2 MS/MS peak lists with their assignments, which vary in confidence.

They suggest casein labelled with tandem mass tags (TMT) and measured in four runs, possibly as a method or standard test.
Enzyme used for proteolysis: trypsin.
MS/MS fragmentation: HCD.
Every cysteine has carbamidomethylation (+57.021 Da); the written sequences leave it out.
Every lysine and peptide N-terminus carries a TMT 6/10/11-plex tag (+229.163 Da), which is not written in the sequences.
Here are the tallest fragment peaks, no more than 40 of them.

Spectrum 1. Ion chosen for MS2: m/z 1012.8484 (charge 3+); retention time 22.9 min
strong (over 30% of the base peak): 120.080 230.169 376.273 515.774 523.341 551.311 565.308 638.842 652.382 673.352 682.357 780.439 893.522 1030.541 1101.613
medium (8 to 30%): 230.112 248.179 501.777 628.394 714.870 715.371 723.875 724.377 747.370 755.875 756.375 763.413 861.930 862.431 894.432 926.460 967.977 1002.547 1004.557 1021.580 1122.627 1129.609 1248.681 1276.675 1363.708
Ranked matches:
* RLEGGSSNVFSM[+15.9949]FEQTQIQEFK (toss-up, 50%)
* RIEGGSSNVFSM[+15.9949]FEQTQIQEFK (toss-up, 50%)
I/L variants: identical fragment masses.
Labelled peaks under the best match: y4+ = 780.439, y2+ = 523.341, y1+ = 376.273, imm(F) = 120.080, y3+ = 652.382, b8++ = 515.774, intact tag = 230.169, y5+ = 893.522, a9+ = 1101.613, b9++ = 565.308, b11++ = 682.357, b8+ = 1030.541, b11-H2O++ = 673.352, b10++ = 638.842, a10+ = 1248.681, y7+ = 1122.627, b9+ = 1129.609, y4-NH3+ = 763.413, y6+ = 1021.580, int QT = 230.112, b10+ = 1276.675, y6-NH3+ = 1004.557, b12++ 13C = 756.375, b3+ = 628.394, b12++ = 755.875, b11+ = 1363.708, a8+ = 1002.547

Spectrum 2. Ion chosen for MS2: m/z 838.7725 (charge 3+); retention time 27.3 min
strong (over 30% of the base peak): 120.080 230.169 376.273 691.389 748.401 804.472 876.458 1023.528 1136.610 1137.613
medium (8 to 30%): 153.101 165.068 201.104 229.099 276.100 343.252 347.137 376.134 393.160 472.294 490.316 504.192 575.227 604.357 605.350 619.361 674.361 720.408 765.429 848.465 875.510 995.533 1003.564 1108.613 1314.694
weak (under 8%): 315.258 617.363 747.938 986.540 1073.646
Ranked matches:
* IEFEQFLPMM[+15.9949]QAISNNK (toss-up, 50%)
* IEFEQFLPM[+15.9949]MQAISNNK (toss-up, 45%)
Positional isomers that this scan does not fully resolve.
Labelled peaks under the best match: b5+ = 876.458, y4+ = 691.389, imm(F) = 120.080, intact tag = 230.169, b6+ = 1023.528, b4+ = 748.401, y5+ = 804.472, b7+ 13C = 1137.613, b7+ = 1136.610, y1+ = 376.273, b3+ = 619.361, b2+ = 472.294, int PMM[+15.9949] = 376.134, y3+ = 604.357, a6+ = 995.533, int PM = 229.099, y2+ = 490.316, int PM-CO = 201.104, a5+ = 848.465, y6+ = 875.510, b1+ = 343.252, int PMM[+15.9949]Q = 504.192, int M[+15.9949]Q = 276.100, a4+ = 720.408, int M[+15.9949]QA = 347.137, a7+ = 1108.613, y10-CH4SO+ = 1314.694, y4-NH3+ = 674.361, int PMM[+15.9949]QA = 575.227, y7+ = 1003.564, y7-NH3+ = 986.540, a1+ = 315.258